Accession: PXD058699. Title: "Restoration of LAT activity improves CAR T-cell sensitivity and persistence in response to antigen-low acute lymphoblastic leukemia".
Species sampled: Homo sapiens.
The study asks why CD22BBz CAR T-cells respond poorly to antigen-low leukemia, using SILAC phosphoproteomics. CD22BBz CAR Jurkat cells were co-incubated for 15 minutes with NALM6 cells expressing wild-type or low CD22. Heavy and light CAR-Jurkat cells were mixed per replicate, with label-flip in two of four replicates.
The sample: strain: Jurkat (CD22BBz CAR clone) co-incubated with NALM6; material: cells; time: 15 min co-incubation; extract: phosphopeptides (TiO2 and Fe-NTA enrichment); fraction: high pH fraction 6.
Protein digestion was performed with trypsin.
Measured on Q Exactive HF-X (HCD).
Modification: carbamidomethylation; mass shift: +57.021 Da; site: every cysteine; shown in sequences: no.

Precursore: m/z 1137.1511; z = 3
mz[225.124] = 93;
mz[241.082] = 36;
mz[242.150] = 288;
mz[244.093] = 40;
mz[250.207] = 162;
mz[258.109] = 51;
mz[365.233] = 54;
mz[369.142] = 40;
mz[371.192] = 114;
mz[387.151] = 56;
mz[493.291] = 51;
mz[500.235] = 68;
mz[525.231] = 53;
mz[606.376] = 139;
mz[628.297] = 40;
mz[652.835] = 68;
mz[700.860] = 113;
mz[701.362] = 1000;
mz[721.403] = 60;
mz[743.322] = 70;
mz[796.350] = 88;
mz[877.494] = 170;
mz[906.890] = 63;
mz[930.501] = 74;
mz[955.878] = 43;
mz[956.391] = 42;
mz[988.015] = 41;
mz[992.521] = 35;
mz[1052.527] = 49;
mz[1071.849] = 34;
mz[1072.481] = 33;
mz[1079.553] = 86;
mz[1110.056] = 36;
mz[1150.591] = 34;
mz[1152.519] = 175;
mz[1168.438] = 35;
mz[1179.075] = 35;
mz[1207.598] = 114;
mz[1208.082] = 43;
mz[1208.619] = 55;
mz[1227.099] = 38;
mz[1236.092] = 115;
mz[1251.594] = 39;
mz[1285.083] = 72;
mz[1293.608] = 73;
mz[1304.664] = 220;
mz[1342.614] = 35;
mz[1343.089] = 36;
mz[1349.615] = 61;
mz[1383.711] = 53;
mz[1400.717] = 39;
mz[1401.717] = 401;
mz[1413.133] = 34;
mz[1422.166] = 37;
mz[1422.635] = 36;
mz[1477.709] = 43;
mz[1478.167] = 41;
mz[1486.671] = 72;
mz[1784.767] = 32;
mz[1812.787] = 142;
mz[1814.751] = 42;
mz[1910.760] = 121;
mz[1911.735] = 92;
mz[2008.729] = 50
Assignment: LQEEQDGGS(ph)S(ph)DEDR(+6)AGPAPPGASDGVDIQDVK(+4), probability 0.99
Mods: phosphorylation on S9, phosphorylation on S10, a heavy SILAC label on R14 and a SILAC label on K32 | Chemical formula: C125[13C]6H205[2H]4N39O63P2 | Calculated monoisotopic mass: 3408.4277 Da | Intensity explained: 68% | Bonds covered: 20 of 31 | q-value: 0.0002 | Organism: Homo sapiens | Order taken from the database: L1-Q2, G7-S10, R14-A18, P20-G21, G25-V26, V31-K32
Assigned peaks: y2 (250.207), y3 (365.233), y4 (493.291), y5 (606.376), y6 (721.403), y8 (877.494), y9 (992.521), y10 (1079.553), y11 (1150.591), y13 (1304.664), y13(2+) (652.835), y14 (1401.717), y14(2+) (701.362), y19(2+) (930.501), y20(2+) (988.015), y21(2+) (1052.527), y22(2+) (1110.056), b2 (242.150), b3 (371.192), b4 (500.235), b5 (628.297), b6 (743.322), b18 (2008.729), y14-H2O (1383.711), y26-H3PO4(2+) (1285.083), b2-NH3 (225.124), b18-H3PO4 (1910.760), b18-H3PO4(2+) (955.878), int QD (244.093), int QE (258.109), int QEE-H2O (369.142), int QEE (387.151), int PPGASD (525.231)